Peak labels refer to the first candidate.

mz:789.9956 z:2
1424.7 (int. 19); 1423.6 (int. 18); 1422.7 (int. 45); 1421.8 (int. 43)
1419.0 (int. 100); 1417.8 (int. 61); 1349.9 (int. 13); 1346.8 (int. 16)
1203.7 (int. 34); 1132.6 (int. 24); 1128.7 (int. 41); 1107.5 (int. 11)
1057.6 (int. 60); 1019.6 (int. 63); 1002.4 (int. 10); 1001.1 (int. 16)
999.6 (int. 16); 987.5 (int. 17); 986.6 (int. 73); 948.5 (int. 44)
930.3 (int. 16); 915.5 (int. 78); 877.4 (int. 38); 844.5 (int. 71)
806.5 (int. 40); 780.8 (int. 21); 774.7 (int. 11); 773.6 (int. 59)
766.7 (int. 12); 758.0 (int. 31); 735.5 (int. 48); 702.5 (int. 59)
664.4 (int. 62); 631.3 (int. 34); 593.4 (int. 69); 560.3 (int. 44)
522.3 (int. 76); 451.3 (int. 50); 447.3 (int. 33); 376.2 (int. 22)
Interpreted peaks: 451.3 y1, 522.3 y2, 593.4 y3, 664.4 y4, 735.5 y5, 806.5 y6, 877.4 y7, 948.5 y8, 1019.6 y9, 1132.6 y10, 1203.7 y11, 376.2 b1, 447.3 b2, 560.3 b3, 631.3 b4, 702.5 b5, 773.6 b6, 844.5 b7, 915.5 b8, 986.6 b9, 1057.6 b10, 1128.7 b11, 780.8 precursor-H2O 2+, 774.7 b6 13C, 987.5 b9 13C
Peptide candidates:
#1 (+304.21)-AAIAAAAAAAAK(+304.21): secure
Share of listed intensity explained: 73%
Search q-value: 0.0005
Source protein: Large ribosomal subunit protein eL14 (Rpl14-ps1, Q569Z0)
Protein positions: 148-159
Species: Mus musculus
Stretches of unproven order: none

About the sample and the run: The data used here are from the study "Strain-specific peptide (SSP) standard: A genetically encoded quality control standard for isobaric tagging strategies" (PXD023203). Origin (species): Mus musculus. The sample: material: liver; mixed channels: liver from 8 mouse strains (129S1/SvImJ, A/J, C57BL/6J, CAST/EiJ, NOD/ShiLtJ, NZO/HlLtJ, PWK/PhJ, WSB/EiJ). The protease here was trypsin. Mass spectrometer: Orbitrap Eclipse. Fragmentation method: CID. MS2 resolution: low (0.5 m/z tolerance).